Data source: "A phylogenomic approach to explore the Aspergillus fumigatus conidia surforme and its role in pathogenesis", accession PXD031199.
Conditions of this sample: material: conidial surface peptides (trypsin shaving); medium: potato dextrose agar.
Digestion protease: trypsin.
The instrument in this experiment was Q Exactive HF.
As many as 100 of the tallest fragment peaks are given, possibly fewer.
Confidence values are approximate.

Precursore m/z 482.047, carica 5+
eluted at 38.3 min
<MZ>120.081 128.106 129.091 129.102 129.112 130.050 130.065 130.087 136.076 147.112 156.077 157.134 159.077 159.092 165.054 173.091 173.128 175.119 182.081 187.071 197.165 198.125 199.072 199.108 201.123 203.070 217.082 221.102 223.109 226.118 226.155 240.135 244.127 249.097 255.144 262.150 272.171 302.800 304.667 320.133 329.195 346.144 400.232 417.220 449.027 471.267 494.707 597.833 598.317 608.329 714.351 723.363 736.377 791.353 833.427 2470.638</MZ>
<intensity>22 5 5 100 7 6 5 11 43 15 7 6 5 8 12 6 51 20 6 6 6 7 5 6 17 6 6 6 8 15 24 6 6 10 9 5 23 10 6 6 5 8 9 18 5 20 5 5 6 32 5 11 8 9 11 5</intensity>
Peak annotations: 175.119 is y1, 272.171 is y2, 400.232 is y3, 471.267 is y4, 608.329 is y5, 304.667 is y5^2, 736.377 is y6, 833.427 is y7, 417.220 is y7^2, 201.123 is b2, 255.144 is y2-NH3, 173.128 is a2, 129.112 is imm. R, 136.076 is imm. Y
Likeliest peptide: SLPKPKYTGEDEEVPQHAQPR 90%
Mods: none
Monoisotopic mass: 2405.1975 Da
Share of listed intensity explained: 39%
Cleavages seen: 8 of 20